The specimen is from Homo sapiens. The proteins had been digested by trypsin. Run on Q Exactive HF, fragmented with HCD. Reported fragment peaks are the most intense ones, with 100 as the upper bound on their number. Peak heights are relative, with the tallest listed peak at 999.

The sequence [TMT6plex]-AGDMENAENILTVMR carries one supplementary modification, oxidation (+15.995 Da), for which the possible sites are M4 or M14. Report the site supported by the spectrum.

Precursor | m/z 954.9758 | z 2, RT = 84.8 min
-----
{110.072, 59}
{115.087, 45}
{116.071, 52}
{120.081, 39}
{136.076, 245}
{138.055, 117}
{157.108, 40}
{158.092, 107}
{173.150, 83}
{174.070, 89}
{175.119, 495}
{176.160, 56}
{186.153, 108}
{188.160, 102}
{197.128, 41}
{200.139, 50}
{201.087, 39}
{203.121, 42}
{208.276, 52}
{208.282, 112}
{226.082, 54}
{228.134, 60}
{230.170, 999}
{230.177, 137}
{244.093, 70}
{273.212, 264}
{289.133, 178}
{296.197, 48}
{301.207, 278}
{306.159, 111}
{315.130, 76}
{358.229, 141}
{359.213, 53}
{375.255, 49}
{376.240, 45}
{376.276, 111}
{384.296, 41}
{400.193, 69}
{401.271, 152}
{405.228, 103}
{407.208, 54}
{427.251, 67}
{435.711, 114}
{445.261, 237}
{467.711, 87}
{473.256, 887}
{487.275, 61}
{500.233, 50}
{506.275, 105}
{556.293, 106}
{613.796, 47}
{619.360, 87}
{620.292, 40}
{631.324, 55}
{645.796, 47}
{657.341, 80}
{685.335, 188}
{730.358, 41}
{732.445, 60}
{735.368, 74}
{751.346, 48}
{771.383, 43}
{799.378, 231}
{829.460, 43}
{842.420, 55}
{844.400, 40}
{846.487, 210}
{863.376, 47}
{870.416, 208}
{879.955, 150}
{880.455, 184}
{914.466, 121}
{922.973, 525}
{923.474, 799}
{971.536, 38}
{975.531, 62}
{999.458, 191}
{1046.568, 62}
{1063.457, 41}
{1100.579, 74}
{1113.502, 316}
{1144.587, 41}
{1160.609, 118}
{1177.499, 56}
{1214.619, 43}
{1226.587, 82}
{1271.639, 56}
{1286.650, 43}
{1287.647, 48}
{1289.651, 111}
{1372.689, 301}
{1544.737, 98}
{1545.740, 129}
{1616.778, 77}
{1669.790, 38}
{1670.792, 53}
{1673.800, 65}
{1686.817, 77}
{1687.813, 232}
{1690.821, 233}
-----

ion(s): y7 at 846.487, y10 at 1160.609 and y11 at 1289.651 | fits: M4 | does not fit: M14. The modification is placed on M4, which gives [TMT6plex]-AGDM[Oxidation]ENAENILTVMR.

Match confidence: 99%
Peak labels: 157.108 y1-H2O | 158.092 y1-NH3 | 175.119 y1 | 230.170 whole tag | 273.212 a1 | 289.133 y2-NH3 | 301.207 b1 | 306.159 y2 | 315.130 internal-ENA | 358.229 b2 | 405.228 y3 | 445.261 a3 | 473.256 b3 | 506.275 y4 | 556.293 b4-CH4SO | 619.360 y5 | 620.292 b4 | 685.335 b5-CH4SO | 732.445 y6 | 799.378 b6-CH4SO | 829.460 y7-NH3 | 846.487 y7 | 863.376 b6 | 870.416 b7-CH4SO | 922.973 p-CH4SO++ | 923.474 p-CH4SO++ iso1 | 975.531 y8 | 999.458 b8-CH4SO | 1046.568 y9 | 1063.457 b8 | 1113.502 b9-CH4SO | 1160.609 y10 | 1177.499 b9 | 1226.587 b10-CH4SO | 1271.639 y11-H2O | 1289.651 y11 | 1372.689 y12-CH4SO | 1544.737 y14-CH4SO | 1545.740 y14-CH4SO iso1